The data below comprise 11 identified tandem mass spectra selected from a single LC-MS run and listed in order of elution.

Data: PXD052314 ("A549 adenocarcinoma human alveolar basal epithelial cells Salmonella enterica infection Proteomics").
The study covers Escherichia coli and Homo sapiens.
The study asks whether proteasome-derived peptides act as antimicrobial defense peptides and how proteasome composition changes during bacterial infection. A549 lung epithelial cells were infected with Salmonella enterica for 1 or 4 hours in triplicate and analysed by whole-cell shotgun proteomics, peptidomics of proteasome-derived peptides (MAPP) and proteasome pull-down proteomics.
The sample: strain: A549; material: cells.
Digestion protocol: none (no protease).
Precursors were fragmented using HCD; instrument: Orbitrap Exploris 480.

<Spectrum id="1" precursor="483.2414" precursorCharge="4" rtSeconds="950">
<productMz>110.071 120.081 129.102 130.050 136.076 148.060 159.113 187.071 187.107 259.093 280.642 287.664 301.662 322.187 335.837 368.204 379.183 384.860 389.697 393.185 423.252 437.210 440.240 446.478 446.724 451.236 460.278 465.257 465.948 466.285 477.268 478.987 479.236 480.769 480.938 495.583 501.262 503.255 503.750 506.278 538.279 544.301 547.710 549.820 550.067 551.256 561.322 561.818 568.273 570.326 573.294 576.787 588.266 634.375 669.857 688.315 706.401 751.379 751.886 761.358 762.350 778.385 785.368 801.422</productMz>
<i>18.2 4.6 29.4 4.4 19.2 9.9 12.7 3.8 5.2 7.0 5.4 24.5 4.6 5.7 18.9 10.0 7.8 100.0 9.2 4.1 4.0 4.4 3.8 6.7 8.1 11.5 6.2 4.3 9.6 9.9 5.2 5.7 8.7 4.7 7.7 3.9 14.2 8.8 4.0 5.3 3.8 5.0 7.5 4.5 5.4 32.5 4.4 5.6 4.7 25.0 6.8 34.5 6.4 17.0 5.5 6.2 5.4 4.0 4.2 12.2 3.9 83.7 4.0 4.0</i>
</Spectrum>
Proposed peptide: RYKSQDPRNPHNDRF (confidence 0.90)
Bond coverage: 6 of 14
Source protein: Transketolase (TKT, P29401)
Labelled peaks: 322.187 -> y2+; 437.210 -> y3+; 551.256 -> y4+; 688.315 -> y5+; 785.368 -> y6+; 393.185 -> y6++; 576.787 -> y9++; 384.860 -> y9+++; 778.385 -> b6+; 389.697 -> b6++; 573.294 -> b9++; 568.273 -> y9-NH3++; 761.358 -> b6-NH3+; 478.987 -> parent-NH3++++; 368.204 -> internal PRN; 465.257 -> internal PRNP; 110.071 -> immonium H; 120.081 -> immonium F; 136.076 -> immonium Y; 479.236 -> parent-NH3++++ isotope

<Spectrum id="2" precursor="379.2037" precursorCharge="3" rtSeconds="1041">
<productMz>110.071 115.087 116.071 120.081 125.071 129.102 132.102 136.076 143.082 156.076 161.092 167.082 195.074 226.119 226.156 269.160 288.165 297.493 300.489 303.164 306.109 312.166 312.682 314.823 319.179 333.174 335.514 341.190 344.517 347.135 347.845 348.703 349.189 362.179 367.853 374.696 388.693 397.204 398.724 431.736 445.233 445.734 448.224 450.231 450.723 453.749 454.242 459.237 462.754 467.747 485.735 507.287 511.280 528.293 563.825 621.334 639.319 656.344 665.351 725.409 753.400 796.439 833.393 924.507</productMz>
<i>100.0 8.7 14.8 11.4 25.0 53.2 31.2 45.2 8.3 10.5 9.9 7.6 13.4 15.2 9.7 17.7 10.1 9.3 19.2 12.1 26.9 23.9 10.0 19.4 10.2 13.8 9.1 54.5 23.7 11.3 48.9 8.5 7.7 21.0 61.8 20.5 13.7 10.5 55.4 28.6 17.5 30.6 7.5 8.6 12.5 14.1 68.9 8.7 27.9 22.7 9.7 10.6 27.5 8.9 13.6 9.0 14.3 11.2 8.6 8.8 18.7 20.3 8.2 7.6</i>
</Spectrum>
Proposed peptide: NPQTARQAHL (confidence 0.99)
Bond coverage: 6 of 9
Source protein: Pyruvate kinase PKM (PKM, P14618)
Labelled peaks: 132.102 -> y1+; 269.160 -> y2+; 312.682 -> y5++; 796.439 -> y7+; 398.724 -> y7++; 924.507 -> y8+; 462.754 -> y8++; 511.280 -> y9++; 341.190 -> y9+++; 226.119 -> y4-NH3++; 453.749 -> y8-H2O++; 454.242 -> y8-NH3++; 195.074 -> b2-NH3+; 312.166 -> a3+; 110.071 -> immonium H

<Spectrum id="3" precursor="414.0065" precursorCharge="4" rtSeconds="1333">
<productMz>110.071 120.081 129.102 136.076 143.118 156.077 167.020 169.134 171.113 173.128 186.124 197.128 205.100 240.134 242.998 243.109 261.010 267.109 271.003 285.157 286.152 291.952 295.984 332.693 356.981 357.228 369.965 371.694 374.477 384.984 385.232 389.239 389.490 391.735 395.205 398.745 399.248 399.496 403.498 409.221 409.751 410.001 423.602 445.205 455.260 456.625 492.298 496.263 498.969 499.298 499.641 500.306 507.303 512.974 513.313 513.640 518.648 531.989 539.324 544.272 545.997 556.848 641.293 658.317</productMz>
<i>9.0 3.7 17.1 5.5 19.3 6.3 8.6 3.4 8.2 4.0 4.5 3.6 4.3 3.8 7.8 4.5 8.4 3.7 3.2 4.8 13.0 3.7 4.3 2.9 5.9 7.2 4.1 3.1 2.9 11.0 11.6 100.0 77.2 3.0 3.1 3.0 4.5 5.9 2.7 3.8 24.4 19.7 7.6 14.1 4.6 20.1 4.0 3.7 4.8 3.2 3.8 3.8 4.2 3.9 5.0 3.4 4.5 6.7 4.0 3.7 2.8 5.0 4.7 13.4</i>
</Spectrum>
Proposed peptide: REVRLQLARKREV (confidence 0.99)
Bond coverage: 6 of 12
Source protein: Proteasome assembly chaperone 1 (PSMG1, O95456)
Labelled peaks: 500.306 -> y8++; 556.848 -> y9++; 423.602 -> y10+++; 456.625 -> y11+++; 499.641 -> y12+++; 286.152 -> b2+; 391.735 -> b6++; 513.313 -> y4-H2O+; 357.228 -> a3+; 409.751 -> parent-NH3++++; 410.001 -> parent-NH3++++ isotope

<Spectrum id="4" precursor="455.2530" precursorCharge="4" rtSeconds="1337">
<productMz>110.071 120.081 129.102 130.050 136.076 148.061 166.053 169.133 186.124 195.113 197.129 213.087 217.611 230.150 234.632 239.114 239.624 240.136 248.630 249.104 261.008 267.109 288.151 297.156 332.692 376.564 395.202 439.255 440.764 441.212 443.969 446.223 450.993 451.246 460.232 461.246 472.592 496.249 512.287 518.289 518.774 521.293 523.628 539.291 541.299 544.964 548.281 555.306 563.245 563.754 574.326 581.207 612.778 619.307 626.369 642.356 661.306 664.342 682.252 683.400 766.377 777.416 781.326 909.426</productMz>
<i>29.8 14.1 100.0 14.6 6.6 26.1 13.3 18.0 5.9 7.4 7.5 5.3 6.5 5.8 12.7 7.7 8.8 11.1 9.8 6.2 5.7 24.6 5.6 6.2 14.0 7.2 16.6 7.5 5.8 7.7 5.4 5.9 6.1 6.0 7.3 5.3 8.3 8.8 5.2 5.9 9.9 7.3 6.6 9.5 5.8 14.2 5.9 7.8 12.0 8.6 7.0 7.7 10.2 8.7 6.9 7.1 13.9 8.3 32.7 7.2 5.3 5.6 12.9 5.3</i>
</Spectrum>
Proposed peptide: GKARQAAKTEIEKLQM(+15.99) (confidence 0.90)
Bond coverage: 6 of 15
Source protein: Proteasome subunit alpha type-3 (PSMA3, P25788)
Labelled peaks: 166.053 -> y1+; 664.342 -> y5+; 777.416 -> y6+; 544.964 -> y14+++; 186.124 -> b2+; 683.400 -> b7+; 521.293 -> b10++; 642.356 -> b12++; 240.136 -> b3-NH3+; 120.081 -> b3-H2O++; 512.287 -> b10-H2O++; 439.255 -> parent-CH4SO++++; 450.993 -> parent-NH3++++; 451.246 -> parent-NH3++++ isotope

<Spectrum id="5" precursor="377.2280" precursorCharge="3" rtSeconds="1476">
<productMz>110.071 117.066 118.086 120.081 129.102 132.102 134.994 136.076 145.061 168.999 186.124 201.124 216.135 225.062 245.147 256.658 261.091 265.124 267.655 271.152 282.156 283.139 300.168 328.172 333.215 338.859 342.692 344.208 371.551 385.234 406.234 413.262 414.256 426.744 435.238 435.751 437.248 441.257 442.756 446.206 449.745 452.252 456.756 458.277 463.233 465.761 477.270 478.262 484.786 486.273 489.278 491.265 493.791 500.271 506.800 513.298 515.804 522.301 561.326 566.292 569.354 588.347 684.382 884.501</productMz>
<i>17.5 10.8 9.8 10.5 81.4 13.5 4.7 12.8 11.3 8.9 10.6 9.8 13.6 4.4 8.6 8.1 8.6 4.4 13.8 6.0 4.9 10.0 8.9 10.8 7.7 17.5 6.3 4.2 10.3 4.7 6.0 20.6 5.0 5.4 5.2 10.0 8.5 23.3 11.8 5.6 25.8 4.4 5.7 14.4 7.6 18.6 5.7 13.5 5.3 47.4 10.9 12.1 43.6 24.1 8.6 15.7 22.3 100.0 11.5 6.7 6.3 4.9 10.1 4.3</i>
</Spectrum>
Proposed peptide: NRGIKDLSKV (confidence 0.90)
Bond coverage: 8 of 9
Source protein: Leucine--tRNA ligase, cytoplasmic (LARS1, Q9P2J5)
Labelled peaks: 118.086 -> y1+; 333.215 -> y3+; 561.326 -> y5+; 271.152 -> b2+; 328.172 -> b3+; 441.257 -> b4+; 569.354 -> b5+; 684.382 -> b6+; 342.692 -> b6++; 884.501 -> b8+; 442.756 -> b8++; 506.800 -> b9++; 413.262 -> a4+; 371.551 -> parent-NH3+++

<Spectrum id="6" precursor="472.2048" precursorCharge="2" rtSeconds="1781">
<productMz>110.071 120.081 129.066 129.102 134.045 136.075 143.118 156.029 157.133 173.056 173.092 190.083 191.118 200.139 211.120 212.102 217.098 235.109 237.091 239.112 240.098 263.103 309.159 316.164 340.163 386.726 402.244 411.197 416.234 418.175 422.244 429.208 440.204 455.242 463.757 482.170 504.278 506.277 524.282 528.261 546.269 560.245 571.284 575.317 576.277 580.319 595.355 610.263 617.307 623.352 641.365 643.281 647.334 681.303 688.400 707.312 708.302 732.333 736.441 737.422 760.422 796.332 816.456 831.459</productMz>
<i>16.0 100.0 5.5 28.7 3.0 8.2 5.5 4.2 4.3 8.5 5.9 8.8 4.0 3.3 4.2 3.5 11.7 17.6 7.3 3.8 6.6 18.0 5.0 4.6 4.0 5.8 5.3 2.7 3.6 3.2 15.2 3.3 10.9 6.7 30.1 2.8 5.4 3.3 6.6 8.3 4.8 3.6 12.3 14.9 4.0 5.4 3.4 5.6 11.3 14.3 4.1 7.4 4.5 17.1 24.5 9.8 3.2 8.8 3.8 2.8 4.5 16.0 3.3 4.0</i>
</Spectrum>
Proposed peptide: FDAKNMM(+15.99)A (confidence 0.98)
Bond coverage: 6 of 7
Labelled peaks: 237.091 -> y2+; 482.170 -> y4+; 610.263 -> y5+; 681.303 -> y6+; 796.332 -> y7+; 263.103 -> b2+; 576.277 -> b5+; 707.312 -> b6+; 173.092 -> y2-CH4SO+; 418.175 -> y4-CH4SO+; 546.269 -> y5-CH4SO+; 617.307 -> y6-CH4SO+; 732.333 -> y7-CH4SO+; 235.109 -> a2+; 440.204 -> parent-CH4SO++; 429.208 -> internal DAKN; 120.081 -> immonium F
Probable second peptide in the scan: QQLARLTD, charge 2, m/z 472.76; its peaks: 134.045 -> y1+; 504.278 -> y4+; 575.317 -> y5+; 688.400 -> y6+; 816.456 -> y7+

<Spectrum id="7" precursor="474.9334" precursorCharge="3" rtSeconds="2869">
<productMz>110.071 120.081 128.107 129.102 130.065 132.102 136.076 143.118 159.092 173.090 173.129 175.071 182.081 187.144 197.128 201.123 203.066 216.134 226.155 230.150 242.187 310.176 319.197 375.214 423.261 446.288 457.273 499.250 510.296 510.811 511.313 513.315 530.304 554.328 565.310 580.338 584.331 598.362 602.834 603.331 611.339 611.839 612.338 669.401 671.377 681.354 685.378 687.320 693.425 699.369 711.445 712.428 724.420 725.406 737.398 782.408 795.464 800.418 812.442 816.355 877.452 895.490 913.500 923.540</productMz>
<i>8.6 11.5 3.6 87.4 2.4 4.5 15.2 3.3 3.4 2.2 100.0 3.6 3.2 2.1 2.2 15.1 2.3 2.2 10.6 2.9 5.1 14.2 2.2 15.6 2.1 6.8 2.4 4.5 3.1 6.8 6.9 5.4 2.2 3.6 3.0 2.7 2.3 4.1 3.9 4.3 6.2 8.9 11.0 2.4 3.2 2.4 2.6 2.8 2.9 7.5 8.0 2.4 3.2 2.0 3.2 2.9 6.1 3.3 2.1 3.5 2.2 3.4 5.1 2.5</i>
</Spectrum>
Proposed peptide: SIDSPKAITSLKY (confidence 0.99)
Bond coverage: 10 of 12
Source protein: 26S proteasome non-ATPase regulatory subunit 11 (PSMD11, O00231)
Labelled peaks: 182.081 -> y1+; 310.176 -> y2+; 423.261 -> y3+; 510.296 -> y4+; 611.339 -> y5+; 724.420 -> y6+; 795.464 -> y7+; 510.811 -> y9++; 554.328 -> y10++; 611.839 -> y11++; 201.123 -> b2+; 699.369 -> b7+; 812.442 -> b8+; 913.500 -> b9+; 602.834 -> y11-H2O++; 603.331 -> y11-NH3++; 681.354 -> b7-H2O+; 895.490 -> b9-H2O+; 173.129 -> a2+; 671.377 -> a7+; 175.071 -> internal DS-CO; 203.066 -> internal DS; 226.155 -> internal PK; 242.187 -> internal LK; 136.076 -> immonium Y; 511.313 -> y9++ isotope; 612.338 -> y11++ isotope

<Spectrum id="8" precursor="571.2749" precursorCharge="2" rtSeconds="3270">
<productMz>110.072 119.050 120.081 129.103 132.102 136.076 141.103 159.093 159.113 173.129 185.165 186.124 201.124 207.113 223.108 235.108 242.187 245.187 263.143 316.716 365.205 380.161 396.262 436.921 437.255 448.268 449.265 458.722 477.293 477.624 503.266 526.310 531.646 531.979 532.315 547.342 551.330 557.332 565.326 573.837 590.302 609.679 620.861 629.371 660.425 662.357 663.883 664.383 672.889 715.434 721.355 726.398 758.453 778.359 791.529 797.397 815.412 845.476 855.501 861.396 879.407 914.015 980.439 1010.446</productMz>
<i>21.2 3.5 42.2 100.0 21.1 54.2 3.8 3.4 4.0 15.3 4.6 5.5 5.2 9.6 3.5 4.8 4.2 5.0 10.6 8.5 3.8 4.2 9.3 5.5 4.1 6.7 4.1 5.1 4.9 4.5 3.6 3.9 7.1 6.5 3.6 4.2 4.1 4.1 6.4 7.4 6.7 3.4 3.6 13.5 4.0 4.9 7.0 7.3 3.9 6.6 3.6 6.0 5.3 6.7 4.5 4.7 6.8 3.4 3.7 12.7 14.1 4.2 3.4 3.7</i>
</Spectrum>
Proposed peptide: KGM(+15.99)GLSMGTMI (confidence 0.90)
Bond coverage: 6 of 10
Source protein: Proteasome subunit beta type-5 (PSMB5, P28074)
Labelled peaks: 132.102 -> y1+; 263.143 -> y2+; 186.124 -> b2+; 503.266 -> b5+; 590.302 -> b6+; 778.359 -> b8+; 879.407 -> b9+; 1010.446 -> b10+; 815.412 -> b9-CH4SO+; 861.396 -> b9-H2O+

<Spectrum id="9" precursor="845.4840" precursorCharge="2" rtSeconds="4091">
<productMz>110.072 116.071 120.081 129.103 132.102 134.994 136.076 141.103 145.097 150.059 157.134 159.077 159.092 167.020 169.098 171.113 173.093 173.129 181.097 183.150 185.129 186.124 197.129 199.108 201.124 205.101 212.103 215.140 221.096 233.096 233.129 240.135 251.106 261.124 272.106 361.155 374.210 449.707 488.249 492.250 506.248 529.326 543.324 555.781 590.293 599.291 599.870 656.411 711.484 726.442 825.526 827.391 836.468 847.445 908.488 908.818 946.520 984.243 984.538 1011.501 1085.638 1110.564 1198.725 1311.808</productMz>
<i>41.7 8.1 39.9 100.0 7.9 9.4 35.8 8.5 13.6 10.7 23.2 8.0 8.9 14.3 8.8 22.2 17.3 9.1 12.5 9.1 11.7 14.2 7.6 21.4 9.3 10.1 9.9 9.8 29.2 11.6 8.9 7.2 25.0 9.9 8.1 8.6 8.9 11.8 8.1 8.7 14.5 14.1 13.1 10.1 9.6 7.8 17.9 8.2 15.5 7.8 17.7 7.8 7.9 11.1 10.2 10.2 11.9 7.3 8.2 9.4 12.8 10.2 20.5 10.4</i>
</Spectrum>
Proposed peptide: KKVIEINPYLLGTMA (confidence 0.90)
Bond coverage: 6 of 14
Source protein: Proteasome subunit beta type-5 (PSMB5, P28074)
Labelled peaks: 221.096 -> y2+; 492.250 -> y5+; 711.484 -> b6+; 825.526 -> b7+; 1085.638 -> b9+; 543.324 -> b9++; 1198.725 -> b10+; 599.870 -> b10++; 1311.808 -> b11+; 656.411 -> b11++; 361.155 -> y4-H2O+; 847.445 -> y8-H2O+; 726.442 -> b13-H2O++; 836.468 -> parent-H2O++; 374.210 -> internal PYL; 488.249 -> internal INPY; 136.076 -> immonium Y

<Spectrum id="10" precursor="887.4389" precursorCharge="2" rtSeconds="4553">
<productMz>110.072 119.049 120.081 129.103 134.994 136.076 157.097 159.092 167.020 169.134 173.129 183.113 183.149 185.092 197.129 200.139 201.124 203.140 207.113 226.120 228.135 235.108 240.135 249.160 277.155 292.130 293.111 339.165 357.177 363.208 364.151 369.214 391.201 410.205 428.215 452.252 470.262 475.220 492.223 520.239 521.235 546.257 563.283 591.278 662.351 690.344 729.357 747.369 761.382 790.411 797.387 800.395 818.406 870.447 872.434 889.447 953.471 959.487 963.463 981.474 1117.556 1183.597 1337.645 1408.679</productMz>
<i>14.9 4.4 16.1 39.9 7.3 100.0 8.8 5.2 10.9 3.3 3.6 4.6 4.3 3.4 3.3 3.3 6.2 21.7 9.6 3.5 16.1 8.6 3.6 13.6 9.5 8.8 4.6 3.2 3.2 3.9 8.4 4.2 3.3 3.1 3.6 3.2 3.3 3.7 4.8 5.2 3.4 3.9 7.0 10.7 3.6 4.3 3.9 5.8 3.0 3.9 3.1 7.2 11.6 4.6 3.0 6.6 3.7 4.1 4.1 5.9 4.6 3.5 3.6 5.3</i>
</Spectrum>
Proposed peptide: GVAYEAPSLATGYGAYLA (confidence 0.99)
Bond coverage: 10 of 17
Source protein: Proteasome subunit beta type-4 (PSMB4, P28070)
Labelled peaks: 203.140 -> y2+; 1183.597 -> y12+; 157.097 -> b2+; 228.135 -> b3+; 391.201 -> b4+; 520.239 -> b5+; 591.278 -> b6+; 959.487 -> b10+; 1117.556 -> b12+; 1337.645 -> b14+; 1408.679 -> b15+; 797.387 -> y8-H2O+; 129.103 -> a2+; 200.139 -> a3+; 563.283 -> a6+; 173.129 -> internal SL-CO; 183.113 -> internal SL-H2O; 185.092 -> internal PS; 201.124 -> internal SL; 207.113 -> internal AY-CO; 235.108 -> internal AY; 249.160 -> internal YL-CO; 277.155 -> internal YL; 292.130 -> internal YGA; 293.111 -> internal YE; 364.151 -> internal AYE; 369.214 -> internal APSL; 470.262 -> internal PSLAT; 136.076 -> immonium Y

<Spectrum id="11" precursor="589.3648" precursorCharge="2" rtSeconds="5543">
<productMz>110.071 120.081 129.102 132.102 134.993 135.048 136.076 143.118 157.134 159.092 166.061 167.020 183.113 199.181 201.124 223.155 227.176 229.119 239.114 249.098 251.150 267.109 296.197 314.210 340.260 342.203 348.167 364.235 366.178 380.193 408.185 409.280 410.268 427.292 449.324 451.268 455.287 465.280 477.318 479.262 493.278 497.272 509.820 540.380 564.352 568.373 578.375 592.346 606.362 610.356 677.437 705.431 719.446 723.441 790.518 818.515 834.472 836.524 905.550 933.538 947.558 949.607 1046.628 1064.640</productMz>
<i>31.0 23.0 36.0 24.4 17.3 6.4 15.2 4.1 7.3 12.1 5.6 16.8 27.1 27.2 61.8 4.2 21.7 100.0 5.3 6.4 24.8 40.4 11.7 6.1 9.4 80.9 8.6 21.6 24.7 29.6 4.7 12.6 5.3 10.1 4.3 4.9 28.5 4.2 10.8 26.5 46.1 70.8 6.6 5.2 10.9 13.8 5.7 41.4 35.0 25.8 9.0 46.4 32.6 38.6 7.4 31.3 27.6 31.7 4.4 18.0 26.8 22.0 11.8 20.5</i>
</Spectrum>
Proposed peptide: LDLLLIHEVL (confidence 0.99)
Bond coverage: 9 of 9
Source protein: Glutathione S-transferase P (GSTP1, P09211)
Labelled peaks: 132.102 -> y1+; 497.272 -> y4+; 610.356 -> y5+; 723.441 -> y6+; 836.524 -> y7+; 949.607 -> y8+; 1064.640 -> y9+; 229.119 -> b2+; 342.203 -> b3+; 455.287 -> b4+; 568.373 -> b5+; 818.515 -> b7+; 947.558 -> b8+; 1046.628 -> b9+; 479.262 -> y4-H2O+; 592.346 -> y5-H2O+; 705.431 -> y6-H2O+; 465.280 -> b8-H2O++; 201.124 -> a2+; 314.210 -> a3+; 427.292 -> a4+; 540.380 -> a5+; 790.518 -> a7+; 199.181 -> internal LL-CO; 223.155 -> internal IH-CO; 227.176 -> internal LL; 239.114 -> internal HE-CO; 249.098 -> internal HE-H2O; 251.150 -> internal IH; 267.109 -> internal HE; 340.260 -> internal LLL; 348.167 -> internal HEV-H2O; 364.235 -> internal LIH; 366.178 -> internal HEV; 380.193 -> internal IHE; 477.318 -> internal LLIH; 493.278 -> internal LIHE; 110.071 -> immonium H